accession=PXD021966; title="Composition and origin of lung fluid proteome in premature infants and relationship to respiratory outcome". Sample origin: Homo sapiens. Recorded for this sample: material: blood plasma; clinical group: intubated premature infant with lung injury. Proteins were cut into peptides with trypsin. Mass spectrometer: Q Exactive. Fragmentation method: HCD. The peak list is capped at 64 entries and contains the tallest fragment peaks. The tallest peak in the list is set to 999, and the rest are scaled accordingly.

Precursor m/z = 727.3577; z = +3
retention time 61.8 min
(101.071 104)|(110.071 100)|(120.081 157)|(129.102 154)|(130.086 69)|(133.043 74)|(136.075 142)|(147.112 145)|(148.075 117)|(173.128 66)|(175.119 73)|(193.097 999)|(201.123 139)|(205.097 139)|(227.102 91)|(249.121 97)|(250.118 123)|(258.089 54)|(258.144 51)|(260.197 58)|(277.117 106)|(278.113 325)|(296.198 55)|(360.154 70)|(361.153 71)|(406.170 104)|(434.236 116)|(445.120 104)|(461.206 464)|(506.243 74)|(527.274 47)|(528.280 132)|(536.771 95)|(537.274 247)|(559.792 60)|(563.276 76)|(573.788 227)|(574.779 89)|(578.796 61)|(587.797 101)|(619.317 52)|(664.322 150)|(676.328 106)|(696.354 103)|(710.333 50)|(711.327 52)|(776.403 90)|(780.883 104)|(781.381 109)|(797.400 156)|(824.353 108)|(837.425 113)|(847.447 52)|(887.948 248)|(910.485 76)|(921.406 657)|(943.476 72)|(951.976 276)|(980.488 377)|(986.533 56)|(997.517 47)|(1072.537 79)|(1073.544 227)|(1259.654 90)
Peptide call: (+57.02)-YGQTIRPIC(+57.02)LPC(+57.02)TEGTTR
Reliability: 0.75
Also possible: none found
Measured neutral mass: 2179.051 Da
Fragment ions: 175.119 (y1), 434.236 (y4), 563.276 (y5), 664.322 (y6), 824.353 (y7), 921.406 (y8), 461.206 (y8^2), 780.883 (y13^2), 837.425 (y14^2), 887.948 (y15^2), 951.976 (y16^2), 980.488 (y17^2), 278.113 (b2), 406.170 (b3), 776.403 (b6), 986.533 (b8), 573.788 (b9^2), 1259.654 (b10), 193.097 (a1), 250.118 (a2), 258.089 (internal PC(+57.02)), 527.274 (internal RPIC(+57.02)), 101.071 (imm(Q)), 133.043 (imm(C(cam))), 136.075 (imm(Y)), 781.381 (y13^2 13C)